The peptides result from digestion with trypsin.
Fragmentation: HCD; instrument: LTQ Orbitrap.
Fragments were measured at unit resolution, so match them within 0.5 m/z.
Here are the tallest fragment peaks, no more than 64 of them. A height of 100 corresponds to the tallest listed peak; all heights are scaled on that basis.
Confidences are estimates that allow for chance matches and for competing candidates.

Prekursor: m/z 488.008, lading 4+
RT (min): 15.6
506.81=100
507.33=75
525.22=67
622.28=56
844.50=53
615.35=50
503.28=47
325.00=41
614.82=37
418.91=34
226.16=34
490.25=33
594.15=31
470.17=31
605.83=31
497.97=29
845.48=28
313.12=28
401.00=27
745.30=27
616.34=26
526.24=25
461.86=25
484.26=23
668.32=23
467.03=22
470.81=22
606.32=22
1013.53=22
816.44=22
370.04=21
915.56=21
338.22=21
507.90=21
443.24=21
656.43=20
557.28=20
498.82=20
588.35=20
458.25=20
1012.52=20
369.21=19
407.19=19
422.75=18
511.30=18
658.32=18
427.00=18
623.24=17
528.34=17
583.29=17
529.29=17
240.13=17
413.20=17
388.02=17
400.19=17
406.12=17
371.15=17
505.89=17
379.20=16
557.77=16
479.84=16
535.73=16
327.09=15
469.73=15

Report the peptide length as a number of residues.
18 residues in total.

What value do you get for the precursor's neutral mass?
Evaluating 4 × (m/z − 1.00728) gives 1948.003 Da.

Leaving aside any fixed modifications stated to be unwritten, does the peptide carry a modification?
No modification to report.

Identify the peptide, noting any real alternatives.
1) SPQPDPVDTPASTKQRPK	very strong

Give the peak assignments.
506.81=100 y9^2
507.33=75 ?
525.22=67 b5
622.28=56 b6
844.50=53 y7
615.35=50 ?
503.28=47 ?
325.00=41 ?
614.82=37 y11^2
418.91=34 ?
226.16=34 y2-H2O
490.25=33 ?
594.15=31 ?
470.17=31 ?
605.83=31 ?
497.97=29 ?
845.48=28 y7+i
313.12=28 b3
401.00=27 ?
745.30=27 ?
616.34=26 ?
526.24=25 b5+i
461.86=25 ?
484.26=23 ?
668.32=23 ?
467.03=22 ?
470.81=22 ?
606.32=22 ?
1013.53=22 ?
816.44=22 ?
370.04=21 ?
915.56=21 y8
338.22=21 ?
507.90=21 ?
443.24=21 ?
656.43=20 y5
557.28=20 y10^2
498.82=20 ?
588.35=20 ?
458.25=20 ?
1012.52=20 y9
369.21=19 ?
407.19=19 ?
422.75=18 ?
511.30=18 y4-NH3
658.32=18 ?
427.00=18 ?
623.24=17 b6+i
528.34=17 y4
583.29=17 ?
529.29=17 ?
240.13=17 ?
413.20=17 ?
388.02=17 ?
400.19=17 y3
406.12=17 ?
371.15=17 ?
505.89=17 ?
379.20=16 ?
557.77=16 ?
479.84=16 ?
535.73=16 ?
327.09=15 ?
469.73=15 ?

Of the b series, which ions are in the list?
b3, b5 and b6.